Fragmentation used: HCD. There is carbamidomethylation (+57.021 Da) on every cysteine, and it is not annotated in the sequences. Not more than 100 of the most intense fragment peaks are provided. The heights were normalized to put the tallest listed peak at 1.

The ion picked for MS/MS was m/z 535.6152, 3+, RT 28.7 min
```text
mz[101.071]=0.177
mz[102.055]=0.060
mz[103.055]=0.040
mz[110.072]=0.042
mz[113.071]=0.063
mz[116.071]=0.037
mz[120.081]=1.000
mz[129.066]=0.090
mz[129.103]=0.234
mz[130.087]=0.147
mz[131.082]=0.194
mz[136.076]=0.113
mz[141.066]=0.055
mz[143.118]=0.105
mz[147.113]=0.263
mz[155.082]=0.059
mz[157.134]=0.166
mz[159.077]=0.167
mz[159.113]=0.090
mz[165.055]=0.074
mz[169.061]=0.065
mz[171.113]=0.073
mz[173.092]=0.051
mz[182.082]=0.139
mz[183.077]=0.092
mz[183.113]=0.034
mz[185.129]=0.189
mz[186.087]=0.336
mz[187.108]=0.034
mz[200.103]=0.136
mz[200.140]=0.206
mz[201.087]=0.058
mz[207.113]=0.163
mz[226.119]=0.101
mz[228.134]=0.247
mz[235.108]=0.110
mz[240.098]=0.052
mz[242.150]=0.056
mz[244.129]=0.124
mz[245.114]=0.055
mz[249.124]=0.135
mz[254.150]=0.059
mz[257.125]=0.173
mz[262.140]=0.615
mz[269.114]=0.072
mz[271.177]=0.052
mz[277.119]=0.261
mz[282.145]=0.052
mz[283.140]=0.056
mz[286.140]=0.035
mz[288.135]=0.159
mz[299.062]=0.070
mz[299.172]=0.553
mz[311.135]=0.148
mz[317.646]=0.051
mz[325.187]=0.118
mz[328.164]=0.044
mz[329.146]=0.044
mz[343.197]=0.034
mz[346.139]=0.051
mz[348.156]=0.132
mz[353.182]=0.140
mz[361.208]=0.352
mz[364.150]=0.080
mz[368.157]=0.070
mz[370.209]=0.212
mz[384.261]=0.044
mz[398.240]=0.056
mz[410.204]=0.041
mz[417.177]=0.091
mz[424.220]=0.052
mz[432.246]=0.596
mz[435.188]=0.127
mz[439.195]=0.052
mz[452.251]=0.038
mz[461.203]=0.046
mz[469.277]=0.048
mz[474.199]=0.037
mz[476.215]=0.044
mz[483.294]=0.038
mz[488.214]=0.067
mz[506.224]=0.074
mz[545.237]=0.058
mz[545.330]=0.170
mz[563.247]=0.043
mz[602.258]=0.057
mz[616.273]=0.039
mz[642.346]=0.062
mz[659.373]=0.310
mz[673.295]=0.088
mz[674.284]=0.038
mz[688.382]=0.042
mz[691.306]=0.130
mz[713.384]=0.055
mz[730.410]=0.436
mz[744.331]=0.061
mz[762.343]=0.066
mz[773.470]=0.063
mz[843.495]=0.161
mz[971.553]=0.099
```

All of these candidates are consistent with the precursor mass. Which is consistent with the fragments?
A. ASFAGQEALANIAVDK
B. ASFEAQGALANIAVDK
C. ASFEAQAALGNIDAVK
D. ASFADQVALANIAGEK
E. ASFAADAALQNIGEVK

It is B, ASFEAQGALANIAVDK. Matched ions (b and y): 11 for A, 14 for B, 9 for C, 2 for D and 7 for E.

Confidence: confident, 99%
Annotated peaks:
147.113: y(1)
262.140: y(2)
361.208: y(3)
432.246: y(4)
545.330: y(5)
659.373: y(6)
730.410: y(7)
843.495: y(8)
971.553: y(10)
159.077: b(2)
435.188: b(4)
506.224: b(5)
691.306: b(7)
762.343: b(8)
129.103: y(1)-H2O
130.087: y(1)-NH3
244.129: y(2)-H2O
245.114: y(2)-NH3
343.197: y(3)-H2O
642.346: y(6)-NH3
713.384: y(7)-NH3
141.066: b(2)-H2O
288.135: b(3)-H2O
417.177: b(4)-H2O
488.214: b(5)-H2O
616.273: b(6)-H2O
673.295: b(7)-H2O
674.284: b(7)-NH3
744.331: b(8)-H2O
131.082: a(2)
129.066: internal GA
143.118: internal AV-CO
157.134: internal AL-CO
171.113: internal AV
173.092: internal EA-CO
183.077: internal EA-H2O
185.129: internal AL
186.087: internal QG
200.103: internal AQ
200.140: internal NI-CO
201.087: internal EA
207.113: internal SF-CO
228.134: internal NI
235.108: internal SF
242.150: internal GAL
249.124: internal FE-CO
257.125: internal AQG
277.119: internal FE
286.140: internal AVD
299.172: internal LAN
311.135: internal EAQ-H2O
328.164: internal AQGA
329.146: internal EAQ
346.139: internal SFE-H2O
348.156: internal FEA
364.150: internal SFE
370.209: internal QGAL
398.240: internal NIAV
476.215: internal FEAQ
101.071: imm. Q
102.055: imm. E
120.081: imm. F